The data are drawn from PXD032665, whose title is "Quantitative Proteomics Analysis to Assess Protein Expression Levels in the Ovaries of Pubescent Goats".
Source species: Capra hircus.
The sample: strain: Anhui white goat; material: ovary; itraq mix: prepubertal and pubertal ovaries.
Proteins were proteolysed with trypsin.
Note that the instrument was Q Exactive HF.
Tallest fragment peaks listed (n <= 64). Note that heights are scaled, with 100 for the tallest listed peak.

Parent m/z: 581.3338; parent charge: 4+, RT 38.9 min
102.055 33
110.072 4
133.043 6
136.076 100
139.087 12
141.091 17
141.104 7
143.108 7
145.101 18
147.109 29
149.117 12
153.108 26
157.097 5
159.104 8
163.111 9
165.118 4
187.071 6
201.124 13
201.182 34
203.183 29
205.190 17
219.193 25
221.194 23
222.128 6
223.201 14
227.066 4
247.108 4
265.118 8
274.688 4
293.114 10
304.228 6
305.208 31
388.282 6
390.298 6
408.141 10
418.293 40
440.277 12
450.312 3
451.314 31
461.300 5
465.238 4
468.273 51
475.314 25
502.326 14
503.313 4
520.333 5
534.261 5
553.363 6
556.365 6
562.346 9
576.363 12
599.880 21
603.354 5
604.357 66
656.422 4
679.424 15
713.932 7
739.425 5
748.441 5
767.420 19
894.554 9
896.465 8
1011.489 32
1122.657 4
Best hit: (+304.21)-LGEYEDISK(+304.21)VEK(+304.21)
Est. probability: 0.99
Mods: an iTRAQ 8-plex tag on the N-terminus, an iTRAQ 8-plex tag on K9 and an iTRAQ 8-plex tag on K12
Matched intensity: 54%
Bonds covered: 10 of 11
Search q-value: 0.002
Species: Capra hircus
Observed mass: 2321.306 Da
Stretches of unproven order: V10-E11
Assigned peaks:
- imm. E, 102.055
- imm. Y, 136.076
- internal GE, 187.071
- internal IS, 201.124
- internal EY-CO, 265.118
- internal EY, 293.114
- intact tag, 305.208
- a_1, 390.298
- b_1, 418.293
- y_1, 451.314
- b_2, 475.314
- internal SK(+304.21)-H2O, 502.326
- internal SK(+304.21), 520.333
- y_4^2, 556.365
- y_2-H2O, 562.346
- a_3, 576.363
- y_5^2, 599.880
- b_3, 604.357
- y_6^2, 656.422
- y_3, 679.424
- y_7^2, 713.932
- a_4, 739.425
- internal DISK(+304.21), 748.441
- b_4, 767.420
- b_5, 896.465
- b_6, 1011.489